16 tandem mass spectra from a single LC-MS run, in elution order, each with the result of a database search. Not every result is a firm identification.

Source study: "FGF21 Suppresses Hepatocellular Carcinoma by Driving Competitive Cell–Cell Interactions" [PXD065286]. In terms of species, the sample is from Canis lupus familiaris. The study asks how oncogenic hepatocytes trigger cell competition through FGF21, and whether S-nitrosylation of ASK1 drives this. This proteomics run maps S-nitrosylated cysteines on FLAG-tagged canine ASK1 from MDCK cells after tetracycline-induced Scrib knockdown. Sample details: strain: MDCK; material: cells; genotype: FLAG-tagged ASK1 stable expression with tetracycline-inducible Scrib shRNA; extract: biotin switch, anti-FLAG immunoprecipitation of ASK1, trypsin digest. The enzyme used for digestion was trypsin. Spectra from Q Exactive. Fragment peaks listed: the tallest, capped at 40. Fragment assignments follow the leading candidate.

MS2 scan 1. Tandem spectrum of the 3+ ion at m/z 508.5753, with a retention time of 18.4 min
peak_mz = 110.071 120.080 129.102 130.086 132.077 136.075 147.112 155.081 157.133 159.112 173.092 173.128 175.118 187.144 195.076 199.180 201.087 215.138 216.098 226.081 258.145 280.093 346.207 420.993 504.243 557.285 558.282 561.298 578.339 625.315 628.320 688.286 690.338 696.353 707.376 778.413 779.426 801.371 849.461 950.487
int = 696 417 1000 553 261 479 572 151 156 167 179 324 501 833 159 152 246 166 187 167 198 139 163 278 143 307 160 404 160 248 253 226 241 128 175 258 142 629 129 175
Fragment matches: 147.112 = y1 +K, 346.207 = y3 +AQ, 561.298 = y5 +SQ, 557.285 = b5, 628.320 = b6 +A, 129.102 = y1-H2O, 130.086 = y1-NH3, 258.145 = y2-NH3
Peptide: M[+15.9949]RPGVAC[+45.9877]SVSQAQK, probability 0.90
Neutral mass: 1522.704 Da

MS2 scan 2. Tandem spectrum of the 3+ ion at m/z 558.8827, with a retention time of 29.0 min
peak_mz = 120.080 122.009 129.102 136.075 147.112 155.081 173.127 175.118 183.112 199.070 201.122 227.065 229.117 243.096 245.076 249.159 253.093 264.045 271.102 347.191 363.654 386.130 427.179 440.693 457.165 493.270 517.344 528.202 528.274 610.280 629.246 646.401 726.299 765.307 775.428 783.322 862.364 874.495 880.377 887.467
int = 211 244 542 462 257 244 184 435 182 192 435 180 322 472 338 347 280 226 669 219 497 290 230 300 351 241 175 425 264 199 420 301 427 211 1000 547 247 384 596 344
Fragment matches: 271.102 = y2 +HD, 386.130 = y3 +D, 457.165 = y4 +A, 528.202 = y5 +A, 629.246 = y6 +T, 726.299 = y7 +P, 363.654 = y7++, 783.322 = y8 +G, 880.377 = y9 +P, 440.693 = y9++, 245.076 = b2 +ED, 253.093 = y2-H2O, 765.307 = y8-H2O, 862.364 = y9-H2O, 227.065 = b2-H2O, 427.179 = b4-H2O, 155.081 = int. PG, 173.127 = int. LS-CO, 183.112 = int. LS-H2O, 201.122 = int. LS, 229.117 = int. DL, 264.045 = int. NC[+45.9877]
Peptide: EDLSSNC[+45.9877]PGPTAADHD, probability 0.90
Neutral mass: 1673.626 Da

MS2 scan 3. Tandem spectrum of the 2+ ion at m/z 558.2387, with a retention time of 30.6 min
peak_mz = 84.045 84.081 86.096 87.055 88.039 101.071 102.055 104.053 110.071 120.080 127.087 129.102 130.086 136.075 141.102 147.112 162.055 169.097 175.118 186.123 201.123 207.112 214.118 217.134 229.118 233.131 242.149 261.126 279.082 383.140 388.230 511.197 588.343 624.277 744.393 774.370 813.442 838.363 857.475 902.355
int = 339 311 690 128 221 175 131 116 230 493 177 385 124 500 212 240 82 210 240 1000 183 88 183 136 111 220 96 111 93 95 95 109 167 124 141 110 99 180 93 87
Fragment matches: 147.112 = y1 +K, 383.140 = y3 +SC[+45.9877], 511.197 = y4 +Q, 624.277 = y5 +I, 902.355 = y7 +MM[+15.9949], 214.118 = b2 +NV, 129.102 = y1-H2O, 130.086 = y1-NH3, 279.082 = y2-NH3, 838.363 = y7-CH4SO, 87.055 = a1, 186.123 = a2, 84.045 = imm. Q-NH3, 84.081 = imm. K-NH3, 86.096 = imm. L/I, 101.071 = imm. Q, 104.053 = imm. M
Peptide: NVMM[+15.9949]IQSC[+45.9877]K, probability 0.60 / NVM[+15.9949]MIQSC[+45.9877]K, probability 0.30
The doubt is over which residue is modified.
Protein's organism: Canis lupus; Neutral mass: 1114.463 Da

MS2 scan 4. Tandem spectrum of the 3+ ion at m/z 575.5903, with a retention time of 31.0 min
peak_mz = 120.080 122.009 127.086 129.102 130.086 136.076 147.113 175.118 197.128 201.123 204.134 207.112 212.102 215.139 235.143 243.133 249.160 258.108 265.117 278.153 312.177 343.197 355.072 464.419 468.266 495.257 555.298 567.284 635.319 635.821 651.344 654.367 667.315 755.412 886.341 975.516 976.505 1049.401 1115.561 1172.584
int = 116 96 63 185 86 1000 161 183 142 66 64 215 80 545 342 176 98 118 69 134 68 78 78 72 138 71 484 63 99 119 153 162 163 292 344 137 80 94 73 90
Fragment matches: 175.118 = y1 +R, 312.177 = y2 +H, 468.266 = y4 +GV, 555.298 = y5 +S, 278.153 = y5++, 654.367 = y6 +V, 755.412 = y7 +T, 667.315 = y13++, 243.133 = b2 +EI, 1115.561 = y11-CH4SO, 1172.584 = y12-CH4SO, 635.319 = y13-CH4SO++, 215.139 = a2, 201.123 = int. TV, 212.102 = int. PGG, 265.117 = int. YT, 343.197 = int. VSGV, 136.076 = imm. Y, 635.821 = y13-CH4SO++ isotope
Peptide: EIC[+45.9877]PGGM[+15.9949]GYTVSGVHR, probability 0.90
Neutral mass: 1723.749 Da

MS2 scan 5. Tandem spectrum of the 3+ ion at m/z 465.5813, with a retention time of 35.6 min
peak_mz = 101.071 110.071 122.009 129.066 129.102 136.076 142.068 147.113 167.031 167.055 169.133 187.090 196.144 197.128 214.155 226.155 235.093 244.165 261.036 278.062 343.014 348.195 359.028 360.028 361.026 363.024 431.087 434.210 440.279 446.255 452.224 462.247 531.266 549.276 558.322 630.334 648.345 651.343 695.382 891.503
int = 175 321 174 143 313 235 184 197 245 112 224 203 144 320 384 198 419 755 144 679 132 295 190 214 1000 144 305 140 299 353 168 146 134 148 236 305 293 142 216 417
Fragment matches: 147.113 = y1 +K, 244.165 = y2 +P, 558.322 = y6, 695.382 = y7 +H, 348.195 = y7++, 891.503 = y9 +PV, 446.255 = y9++, 129.102 = y1-H2O, 226.155 = y2-H2O, 235.093 = a2, 462.247 = int. PVHGA, 549.276 = int. PVHGAS, 101.071 = imm. Q, 110.071 = imm. H
Peptide: LC[+45.9877]QIPVHGASVPK, probability 0.90
Neutral mass: 1393.722 Da

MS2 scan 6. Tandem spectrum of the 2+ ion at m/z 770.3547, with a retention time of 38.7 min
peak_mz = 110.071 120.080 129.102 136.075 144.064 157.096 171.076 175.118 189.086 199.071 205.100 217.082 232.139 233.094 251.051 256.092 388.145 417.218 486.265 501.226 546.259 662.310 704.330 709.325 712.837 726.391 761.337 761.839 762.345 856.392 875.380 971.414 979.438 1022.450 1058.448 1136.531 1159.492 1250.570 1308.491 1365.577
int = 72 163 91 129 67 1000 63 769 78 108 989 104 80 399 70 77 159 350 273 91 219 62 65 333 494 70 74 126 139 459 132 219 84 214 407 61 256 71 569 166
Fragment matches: 175.118 = y1 +R, 486.265 = y4 +PVD, 662.310 = y11++, 712.837 = y12++ +T, 217.082 = b2 +DT, 388.145 = b4 +GN, 501.226 = b5 +L, 1250.570 = b11, 1365.577 = b12 +D, 726.391 = y6-NH3, 875.380 = y7-NH3, 1022.450 = y8-NH3, 704.330 = y12-NH3++, 199.071 = b2-H2O, 256.092 = b3-H2O, 189.086 = a2, 761.337 = p-H2O++, 761.839 = p-NH3++, 120.080 = imm. F, 762.345 = p-NH3++ isotope
Peptide: DTGNLFC[+45.9877]TRPVDR, probability 0.90
Neutral mass: 1538.695 Da

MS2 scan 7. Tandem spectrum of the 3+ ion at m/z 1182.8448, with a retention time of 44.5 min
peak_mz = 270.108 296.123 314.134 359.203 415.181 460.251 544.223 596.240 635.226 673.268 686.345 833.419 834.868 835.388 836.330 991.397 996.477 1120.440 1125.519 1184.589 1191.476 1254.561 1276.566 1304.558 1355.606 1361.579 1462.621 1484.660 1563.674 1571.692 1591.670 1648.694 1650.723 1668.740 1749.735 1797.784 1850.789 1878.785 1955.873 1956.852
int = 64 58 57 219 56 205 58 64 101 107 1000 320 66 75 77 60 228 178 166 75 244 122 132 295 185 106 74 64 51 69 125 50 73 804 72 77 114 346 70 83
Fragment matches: 359.203 = y3 +PSR, 460.251 = y4 +T, 686.345 = y6 +PE, 833.419 = y7 +F, 996.477 = y8 +Y, 1125.519 = y9 +E, 1254.561 = y10 +E, 1355.606 = y11 +T, 1484.660 = y12 +E, 1571.692 = y13 +S, 1668.740 = y14 +P, 834.868 = y14++, 1797.784 = y15 +E, 635.226 = b5, 991.397 = b9, 1120.440 = b10 +E, 1191.476 = b11 +A, 596.240 = b11++, 1304.558 = b12 +L, 1361.579 = b13 +G, 1462.621 = b14 +T, 1591.670 = b15 +E, 1648.694 = b16 +G, 1749.735 = b17 +T, 1878.785 = b18 +E, 1650.723 = y14-H2O, 1276.566 = a12, 1563.674 = a15, 1850.789 = a18, 296.123 = int. EPS-H2O, 314.134 = int. EPS, 415.181 = int. TEPS, 544.223 = int. PSETE, 673.268 = int. PSETEE
Peptide: AEC[+45.9877]ERPTGTEALGTEGTEPSETEEYFPETPSR, probability 0.90
Neutral mass: 3545.513 Da

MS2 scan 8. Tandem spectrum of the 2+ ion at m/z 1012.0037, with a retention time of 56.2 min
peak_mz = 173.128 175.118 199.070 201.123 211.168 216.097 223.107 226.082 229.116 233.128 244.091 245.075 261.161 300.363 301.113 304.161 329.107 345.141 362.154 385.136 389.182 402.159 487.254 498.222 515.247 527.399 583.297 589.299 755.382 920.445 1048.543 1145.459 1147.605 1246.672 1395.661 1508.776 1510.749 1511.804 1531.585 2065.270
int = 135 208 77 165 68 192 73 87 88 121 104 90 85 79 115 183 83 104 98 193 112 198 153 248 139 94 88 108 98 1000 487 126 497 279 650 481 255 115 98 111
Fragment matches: 175.118 = y1 +R, 304.161 = y2 +E, 920.445 = y7, 1048.543 = y8 +K, 1147.605 = y9 +V, 1246.672 = y10 +V, 1395.661 = y11 +C[+45.9877], 1508.776 = y12 +L, 216.097 = b2 +TN, 345.141 = b3 +E, 402.159 = b4 +G, 515.247 = b5 +I, 199.070 = b2-NH3, 385.136 = b4-NH3, 498.222 = b5-NH3, 487.254 = a5, 226.082 = int. NE-H2O, 244.091 = int. NE, 301.113 = int. NEG, 362.154 = int. LC[+45.9877]V
Peptide: TNEGILC[+45.9877]VVKPLNYEER, probability 0.90
Neutral mass: 2021.993 Da

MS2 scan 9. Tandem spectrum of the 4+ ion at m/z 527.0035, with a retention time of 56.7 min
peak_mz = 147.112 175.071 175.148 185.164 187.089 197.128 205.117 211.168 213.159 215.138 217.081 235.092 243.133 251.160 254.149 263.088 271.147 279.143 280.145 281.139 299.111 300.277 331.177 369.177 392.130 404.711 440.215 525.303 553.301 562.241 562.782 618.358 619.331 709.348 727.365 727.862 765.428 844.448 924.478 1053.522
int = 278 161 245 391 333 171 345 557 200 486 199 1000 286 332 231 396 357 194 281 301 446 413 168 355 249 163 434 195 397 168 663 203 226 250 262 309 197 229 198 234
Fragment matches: 147.112 = y1 +K, 924.478 = y7, 1053.522 = y8 +E, 562.782 = y9++ +A, 619.331 = y10++ +L, 727.365 = y12++ +SE, 263.088 = b2 +C[+45.9877]L, 392.130 = b3 +E, 235.092 = a2, 727.862 = y12++ isotope
Peptide: C[+45.9877]LELFSELAEDKENYKK, probability 0.90
Neutral mass: 2103.985 Da

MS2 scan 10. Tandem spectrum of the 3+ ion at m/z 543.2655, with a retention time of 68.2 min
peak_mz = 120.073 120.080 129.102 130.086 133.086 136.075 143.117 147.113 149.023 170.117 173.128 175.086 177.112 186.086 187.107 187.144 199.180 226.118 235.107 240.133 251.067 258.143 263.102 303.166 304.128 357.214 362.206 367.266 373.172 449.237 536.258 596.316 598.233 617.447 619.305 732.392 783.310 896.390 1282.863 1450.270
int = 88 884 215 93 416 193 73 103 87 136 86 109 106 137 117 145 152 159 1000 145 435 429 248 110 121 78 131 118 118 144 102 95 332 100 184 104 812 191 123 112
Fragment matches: 147.113 = y1 +K, 362.206 = y3 +SQ, 449.237 = y4 +S, 598.233 = y5 +C[+45.9877], 783.310 = y7 +GQ, 896.390 = y8 +I, 263.102 = b2 +DF, 619.305 = b6, 732.392 = b7 +L, 129.102 = y1-H2O, 130.086 = y1-NH3, 258.143 = y2-NH3, 235.107 = a2, 186.086 = int. GQ, 187.107 = int. VS, 357.214 = int. VSGL, 120.080 = imm. F
Peptide: DFVSGLLIGQC[+45.9877]SSQK, probability 0.90
Neutral mass: 1626.775 Da

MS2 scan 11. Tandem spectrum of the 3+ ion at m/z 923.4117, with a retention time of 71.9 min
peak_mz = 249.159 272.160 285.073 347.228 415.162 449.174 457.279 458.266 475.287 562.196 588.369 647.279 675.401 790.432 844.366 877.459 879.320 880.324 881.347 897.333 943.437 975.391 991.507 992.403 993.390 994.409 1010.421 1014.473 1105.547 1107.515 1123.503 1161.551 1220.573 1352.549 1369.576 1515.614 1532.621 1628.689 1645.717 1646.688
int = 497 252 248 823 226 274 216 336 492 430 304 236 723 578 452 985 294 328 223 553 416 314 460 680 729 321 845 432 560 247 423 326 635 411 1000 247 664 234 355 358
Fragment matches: 347.228 = y3 +SLK, 475.287 = y4 +Q, 588.369 = y5 +L, 675.401 = y6 +S, 790.432 = y7 +D, 877.459 = y8 +S, 991.507 = y9 +N, 1105.547 = y10 +N, 1220.573 = y11 +D, 1369.576 = y12 +C[+45.9877], 1532.621 = y13 +Y, 1645.717 = y14 +L, 897.333 = b8, 1010.421 = b9 +I, 1123.503 = b10 +I, 457.279 = y4-H2O, 458.266 = y4-NH3, 1352.549 = y12-NH3, 1515.614 = y13-NH3, 1628.689 = y14-NH3, 879.320 = b8-H2O, 992.403 = b9-H2O, 993.390 = b9-NH3, 880.324 = b8-H2O isotope
Peptide: ESFSM[+15.9949]ANNIILYC[+45.9877]DNNSDSLQSLK, probability 0.90
Protein's organism: Canis lupus; Neutral mass: 2767.213 Da

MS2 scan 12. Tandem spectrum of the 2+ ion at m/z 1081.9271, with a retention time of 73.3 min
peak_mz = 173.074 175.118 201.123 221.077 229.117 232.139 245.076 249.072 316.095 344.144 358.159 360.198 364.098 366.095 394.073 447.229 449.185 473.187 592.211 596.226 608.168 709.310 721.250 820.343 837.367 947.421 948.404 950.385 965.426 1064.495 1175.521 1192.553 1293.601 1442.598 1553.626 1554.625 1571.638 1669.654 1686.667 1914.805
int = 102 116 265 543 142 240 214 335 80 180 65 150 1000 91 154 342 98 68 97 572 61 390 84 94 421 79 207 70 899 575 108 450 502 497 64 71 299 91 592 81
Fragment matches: 175.118 = y1 +R, 232.139 = y2 +G, 360.198 = y3 +Q, 447.229 = y4 +S, 596.226 = y5 +C[+45.9877], 709.310 = y6 +L, 837.367 = y7 +Q, 965.426 = y8 +Q, 1064.495 = y9 +V, 1192.553 = y10 +Q, 1293.601 = y11 +T, 1442.598 = y12 +C[+45.9877], 1571.638 = y13 +E, 1686.667 = y14 +D, 249.072 = b2 +C[+45.9877]V, 364.098 = b3 +D, 592.211 = b5 +ID, 721.250 = b6 +E, 820.343 = y7-NH3, 947.421 = y8-H2O, 948.404 = y8-NH3, 1175.521 = y10-NH3, 1553.626 = y13-H2O, 1554.625 = y13-NH3, 221.077 = a2, 201.123 = int. DI-CO, 229.117 = int. DI, 245.076 = int. DE, 344.144 = int. DID, 358.159 = int. IDE, 394.073 = int. DEC[+45.9877], 473.187 = int. DIDE
Peptide: C[+45.9877]VDIDEC[+45.9877]TQVQQLC[+45.9877]SQGR, probability 0.90
Neutral mass: 2161.840 Da

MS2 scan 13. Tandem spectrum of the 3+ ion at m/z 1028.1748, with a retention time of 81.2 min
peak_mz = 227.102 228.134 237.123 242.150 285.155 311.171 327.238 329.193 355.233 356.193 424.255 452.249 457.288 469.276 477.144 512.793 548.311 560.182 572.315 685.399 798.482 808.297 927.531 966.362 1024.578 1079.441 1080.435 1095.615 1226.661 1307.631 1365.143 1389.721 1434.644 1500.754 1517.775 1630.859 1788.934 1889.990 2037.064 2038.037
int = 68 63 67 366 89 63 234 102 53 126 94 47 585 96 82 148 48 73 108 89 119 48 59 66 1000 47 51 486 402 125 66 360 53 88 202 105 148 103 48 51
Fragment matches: 329.193 = y3 +GPR, 457.288 = y4 +K, 572.315 = y5 +D, 685.399 = y6 +I, 798.482 = y7 +I, 927.531 = y8 +E, 1024.578 = y9 +P, 512.793 = y9++, 1095.615 = y10 +A, 548.311 = y10++, 1226.661 = y11 +M, 1389.721 = y12 +Y, 1517.775 = y13 +Q, 1630.859 = y14 +L, 1788.934 = y16 +GT, 1889.990 = y17 +T, 2037.064 = y18 +F, 1307.631 = y23++, 242.150 = b3 +LAG, 355.233 = b4 +I, 469.276 = b5 +N, 1500.754 = y13-NH3, 452.249 = b5-NH3, 1434.644 = b14-H2O, 327.238 = a4, 227.102 = int. PE, 228.134 = int. IN, 285.155 = int. GIN, 356.193 = int. AGIN, 477.144 = int. PC[+45.9877]TE
Peptide: LAGINPC[+45.9877]TETFTGTLQYMAPEIIDKGPR, probability 0.90
Protein's organism: Canis lupus; Neutral mass: 3081.503 Da

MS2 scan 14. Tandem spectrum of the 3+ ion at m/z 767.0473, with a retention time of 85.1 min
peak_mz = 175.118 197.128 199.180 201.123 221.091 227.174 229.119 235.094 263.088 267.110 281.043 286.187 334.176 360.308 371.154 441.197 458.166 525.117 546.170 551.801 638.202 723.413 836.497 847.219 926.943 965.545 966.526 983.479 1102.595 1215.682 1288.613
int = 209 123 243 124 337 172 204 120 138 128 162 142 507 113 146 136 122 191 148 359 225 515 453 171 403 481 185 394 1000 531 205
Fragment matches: 175.118 = y1 +R, 723.413 = y6, 836.497 = y7 +I, 965.545 = y8 +E, 1102.595 = y9 +H, 551.801 = y9++, 1215.682 = y10 +I, 926.943 = y15++, 983.479 = y16++ +I, 221.091 = b2 +YG, 334.176 = b3 +I, 286.187 = y2-NH3, 199.180 = int. II-CO, 201.123 = int. TV, 227.174 = int. II, 229.119 = int. DL, 235.094 = int. IC[+45.9877]-CO, 263.088 = int. IC[+45.9877], 267.110 = int. HE, 281.043 = int. C[+45.9877]M
Peptide: YGIIC[+45.9877]MEDLIHEIYTVGKR, probability 0.90
Neutral mass: 2298.120 Da

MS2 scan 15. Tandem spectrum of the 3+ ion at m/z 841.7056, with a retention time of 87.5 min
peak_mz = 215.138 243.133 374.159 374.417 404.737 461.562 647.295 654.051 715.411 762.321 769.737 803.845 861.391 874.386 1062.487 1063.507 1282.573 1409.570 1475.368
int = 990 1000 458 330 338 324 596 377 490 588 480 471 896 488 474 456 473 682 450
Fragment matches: 647.295 = y5, 762.321 = y6 +D, 861.391 = y7 +V, 1409.570 = y11, 243.133 = b2 +LE, 215.138 = a2
Peptide: LEVSDDLENVC[+45.9877]NWVVDTC[+45.9877]LHK, probability 0.90
Protein's organism: Canis lupus; Neutral mass: 2522.095 Da

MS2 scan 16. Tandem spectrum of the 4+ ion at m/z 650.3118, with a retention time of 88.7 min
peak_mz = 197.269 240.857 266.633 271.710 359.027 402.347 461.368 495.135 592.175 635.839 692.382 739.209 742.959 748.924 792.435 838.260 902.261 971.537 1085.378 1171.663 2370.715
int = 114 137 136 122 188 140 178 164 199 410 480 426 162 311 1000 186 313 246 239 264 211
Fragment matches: 635.839 = y10++, 692.382 = y11++ +I, 748.924 = y12++ +L, 792.435 = y13++ +S, 495.135 = b4, 739.209 = b6 +ED, 902.261 = b7 +Y, 592.175 = int. PC[+45.9877]TED
Peptide: M[+15.9949]PC[+45.9877]TEDYLSLILNRLC[+45.9877]VLHEK, probability 0.90
Protein's organism: Bos taurus; Neutral mass: 2597.218 Da